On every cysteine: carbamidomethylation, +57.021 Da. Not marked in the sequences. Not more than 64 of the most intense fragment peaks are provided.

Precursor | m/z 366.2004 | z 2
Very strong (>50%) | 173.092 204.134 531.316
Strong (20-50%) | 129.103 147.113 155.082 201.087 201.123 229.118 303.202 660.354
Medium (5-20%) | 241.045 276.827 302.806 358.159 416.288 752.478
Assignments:
mz,ion
147.113,y1
204.134,y2
303.202,y3
416.288,y4
531.316,y5
660.354,y6
201.087,b2
129.103,y1-H2O
173.092,a2
201.123,int DL-CO
229.118,int DL
358.159,int EDL
Top candidate: AEDLVGK, 0.99
PTMs: none
Elemental formula: C31H54N8O12
Calculated monoisotopic mass: 730.3861 Da
Bond coverage: 6 of 6
Observed mass: 730.386 Da

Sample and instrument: In terms of species, the sample is from Homo sapiens. Conditions of this sample: material: serum; clinical group: HLA-conferred type 1 diabetes risk; time: time of delivery. Protein cleavage by trypsin. The instrument was Q Exactive HF, and the fragmentation method was HCD.